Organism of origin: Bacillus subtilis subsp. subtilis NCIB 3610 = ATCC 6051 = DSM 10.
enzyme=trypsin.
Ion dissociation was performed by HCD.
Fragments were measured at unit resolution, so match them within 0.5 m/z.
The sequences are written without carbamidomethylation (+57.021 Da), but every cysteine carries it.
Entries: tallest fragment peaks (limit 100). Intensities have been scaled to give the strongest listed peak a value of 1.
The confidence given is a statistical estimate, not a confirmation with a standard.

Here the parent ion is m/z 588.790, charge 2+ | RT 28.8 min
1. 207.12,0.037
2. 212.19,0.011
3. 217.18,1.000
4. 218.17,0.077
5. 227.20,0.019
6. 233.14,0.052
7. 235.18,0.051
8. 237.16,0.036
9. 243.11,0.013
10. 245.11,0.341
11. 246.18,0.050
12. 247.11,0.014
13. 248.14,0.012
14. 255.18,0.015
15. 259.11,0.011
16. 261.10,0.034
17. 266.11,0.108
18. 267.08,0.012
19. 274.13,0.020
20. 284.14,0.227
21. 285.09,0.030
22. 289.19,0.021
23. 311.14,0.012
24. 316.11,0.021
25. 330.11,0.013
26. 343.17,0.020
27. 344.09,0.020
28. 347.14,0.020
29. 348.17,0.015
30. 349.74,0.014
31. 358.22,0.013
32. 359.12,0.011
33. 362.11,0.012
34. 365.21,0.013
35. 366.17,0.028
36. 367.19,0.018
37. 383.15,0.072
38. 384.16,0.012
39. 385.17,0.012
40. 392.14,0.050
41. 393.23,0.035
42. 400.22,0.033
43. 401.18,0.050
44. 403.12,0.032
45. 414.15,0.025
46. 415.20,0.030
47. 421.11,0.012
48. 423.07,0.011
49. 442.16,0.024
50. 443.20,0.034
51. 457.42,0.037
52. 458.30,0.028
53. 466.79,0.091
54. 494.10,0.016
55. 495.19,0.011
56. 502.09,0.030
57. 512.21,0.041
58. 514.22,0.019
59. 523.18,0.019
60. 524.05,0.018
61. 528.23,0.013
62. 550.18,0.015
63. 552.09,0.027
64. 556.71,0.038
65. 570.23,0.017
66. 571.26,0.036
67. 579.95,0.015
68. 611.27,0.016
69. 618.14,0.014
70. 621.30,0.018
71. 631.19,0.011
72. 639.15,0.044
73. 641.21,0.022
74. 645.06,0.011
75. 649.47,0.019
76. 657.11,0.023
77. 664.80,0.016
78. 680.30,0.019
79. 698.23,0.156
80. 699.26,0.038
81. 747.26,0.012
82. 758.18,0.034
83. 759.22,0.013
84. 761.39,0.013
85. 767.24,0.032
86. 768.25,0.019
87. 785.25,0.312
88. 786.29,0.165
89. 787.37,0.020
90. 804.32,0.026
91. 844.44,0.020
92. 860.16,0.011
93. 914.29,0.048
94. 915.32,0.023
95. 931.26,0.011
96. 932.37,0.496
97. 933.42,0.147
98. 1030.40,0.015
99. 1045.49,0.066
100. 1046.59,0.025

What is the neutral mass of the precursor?
Neutral mass = 2 × (m/z − 1.00728) = 1175.565 Da.

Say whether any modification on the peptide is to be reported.
No, there is none to report.

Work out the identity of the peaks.
284.14 (y2 +HK), 383.15 (y3 +V), 512.21 (y4 +E), 641.21 (y5 +E), 698.23 (y6 +G), 785.25 (y7 +S), 932.37 (y8 +F), 466.79 (y8++), 1045.49 (y9 +L), 245.11 (b2 +ML), 392.14 (b3 +F), 266.11 (y2-H2O), 366.17 (y3-NH3), 767.24 (y7-H2O), 914.29 (y8-H2O), 217.18 (a2), 384.16 (y3 13C), 699.26 (y6 13C), 786.29 (y7 13C), 933.42 (y8 13C), 1046.59 (y9 13C)

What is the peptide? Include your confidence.
MLFSGEEVHK, very high, 99%

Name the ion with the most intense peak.
m/z 217.18 is assigned as a2, that is, the first 2 residues (ML), charge 1+, minus CO.

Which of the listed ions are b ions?
b2 and b3.

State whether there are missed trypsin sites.
No site was missed.

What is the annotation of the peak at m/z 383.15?
The signal at m/z 383.15 corresponds to y3, namely the last 3 residues (VHK), charge 1+.